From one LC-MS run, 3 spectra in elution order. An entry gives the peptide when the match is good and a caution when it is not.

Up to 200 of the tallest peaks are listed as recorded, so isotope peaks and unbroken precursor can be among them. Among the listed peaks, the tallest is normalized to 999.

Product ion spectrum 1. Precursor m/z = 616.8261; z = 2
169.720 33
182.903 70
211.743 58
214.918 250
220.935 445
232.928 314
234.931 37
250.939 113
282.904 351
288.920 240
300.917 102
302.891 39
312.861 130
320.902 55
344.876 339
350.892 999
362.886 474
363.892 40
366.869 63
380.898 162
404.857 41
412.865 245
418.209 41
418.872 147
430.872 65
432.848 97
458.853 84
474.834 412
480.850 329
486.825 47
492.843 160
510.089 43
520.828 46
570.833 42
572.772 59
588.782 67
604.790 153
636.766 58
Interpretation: unidentified

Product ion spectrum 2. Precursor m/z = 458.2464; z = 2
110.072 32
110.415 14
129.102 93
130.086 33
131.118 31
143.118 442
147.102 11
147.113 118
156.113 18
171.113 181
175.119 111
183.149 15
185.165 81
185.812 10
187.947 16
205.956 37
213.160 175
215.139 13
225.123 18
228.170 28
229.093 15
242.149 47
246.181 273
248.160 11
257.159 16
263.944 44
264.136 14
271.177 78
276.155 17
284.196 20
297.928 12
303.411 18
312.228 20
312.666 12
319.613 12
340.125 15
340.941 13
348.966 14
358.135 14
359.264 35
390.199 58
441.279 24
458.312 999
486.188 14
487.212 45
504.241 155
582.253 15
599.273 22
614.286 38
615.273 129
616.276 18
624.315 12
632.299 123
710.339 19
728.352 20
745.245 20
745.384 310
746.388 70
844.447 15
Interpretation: AVLQNNEK - almost certain, 99%
Monoisotopic mass: 914.4821 Da
Mass error: -4.3 ppm
Bonds covered: 7 of 7
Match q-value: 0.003
Identified fragments: y1-H2O+ (129.102) | y1-NH3+ (130.086) | a2+ (143.118) | y1+ (147.113) | b2+ (171.113) | int. VL-CO (185.165) | int. VL (213.160) | int. NN (229.093) | int. LQ (242.149) | y2+ (276.155) | b3+ (284.196) | int. NNE-H2O (340.125) | int. NNE (358.135) | y3+ (390.199) | y4-NH3+ (487.212) | y4+ (504.241) | y5-H2O+ (614.286) | y5-NH3+ (615.273) | y5-NH3+ isotope (616.276) | y5+ (632.299) | y6-NH3+ (728.352) | y6+ (745.384) | y6+ isotope (746.388) | y7+ (844.447)

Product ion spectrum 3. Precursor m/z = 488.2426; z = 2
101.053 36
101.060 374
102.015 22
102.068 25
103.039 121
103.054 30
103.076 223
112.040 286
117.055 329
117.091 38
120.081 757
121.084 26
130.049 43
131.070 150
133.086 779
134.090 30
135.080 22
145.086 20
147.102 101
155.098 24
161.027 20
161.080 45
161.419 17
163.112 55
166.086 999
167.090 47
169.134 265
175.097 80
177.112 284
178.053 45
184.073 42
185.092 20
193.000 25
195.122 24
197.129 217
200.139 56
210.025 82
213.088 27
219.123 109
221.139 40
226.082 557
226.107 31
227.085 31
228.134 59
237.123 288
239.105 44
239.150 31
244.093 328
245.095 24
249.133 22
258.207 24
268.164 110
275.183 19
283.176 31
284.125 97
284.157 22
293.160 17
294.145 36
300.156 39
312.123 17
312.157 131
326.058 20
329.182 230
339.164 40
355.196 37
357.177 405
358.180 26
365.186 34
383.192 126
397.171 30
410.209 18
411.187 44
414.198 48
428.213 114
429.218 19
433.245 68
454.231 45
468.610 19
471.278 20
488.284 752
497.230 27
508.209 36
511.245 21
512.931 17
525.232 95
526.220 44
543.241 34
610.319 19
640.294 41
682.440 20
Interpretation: no peptide assigned

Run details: Peptides were produced with trypsin as the protease. The measurements used Q Exactive as the mass spectrometer and HCD for fragmentation.